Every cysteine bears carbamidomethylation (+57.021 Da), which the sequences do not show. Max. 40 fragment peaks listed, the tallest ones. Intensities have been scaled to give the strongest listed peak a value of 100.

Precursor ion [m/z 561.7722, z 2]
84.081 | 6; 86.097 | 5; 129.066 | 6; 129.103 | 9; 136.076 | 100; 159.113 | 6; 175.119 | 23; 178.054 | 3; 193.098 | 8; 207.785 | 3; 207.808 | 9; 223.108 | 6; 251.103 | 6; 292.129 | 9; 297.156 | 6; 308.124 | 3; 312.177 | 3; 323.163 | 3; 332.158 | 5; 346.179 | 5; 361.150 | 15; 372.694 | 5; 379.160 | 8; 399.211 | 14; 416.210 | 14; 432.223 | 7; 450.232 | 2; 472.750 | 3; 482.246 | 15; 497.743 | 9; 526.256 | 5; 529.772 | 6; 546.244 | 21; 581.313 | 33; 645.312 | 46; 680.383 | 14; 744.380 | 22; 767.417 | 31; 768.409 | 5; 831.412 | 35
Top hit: AGYSVVM(ox)SHR [very strong, 99%]
Elemental formula: C47H75N15O15S
Monoisotopic mass: 1121.5288 Da
Intensity explained: 86%
Backbone bonds with an ion: 9 of 9
Protein match: Enolase (eno, A0A9R0P5Q3)
Protein positions: 357-366
Species: Amycolatopsis mediterranei
Observed mass: 1121.530 Da
Labelled peaks: b2 = 129.066; imm Y = 136.076; y1 = 175.119; internal YS-CO = 223.108; internal YS = 251.103; b3 = 292.129; internal GYS = 308.124; y2 = 312.177; y5 2+ = 323.163; internal VVM(ox) = 346.179; b4-H2O = 361.150; y6 2+ = 372.694; b4 = 379.160; y3 = 399.211; y7 2+ = 416.210; y4-CH4SO = 482.246; y8 2+ = 497.743; y9 2+ = 526.256; prec-CH4SO 2+ = 529.772; y4 = 546.244; y5-CH4SO = 581.313; y5 = 645.312; y6-CH4SO = 680.383; y6 = 744.380; y7-CH4SO = 767.417; y7 = 831.412

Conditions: Species sampled: Amycolatopsis mediterranei S699. The sample: material: cells. The sample was digested using trypsin. Source instrument: Q Exactive.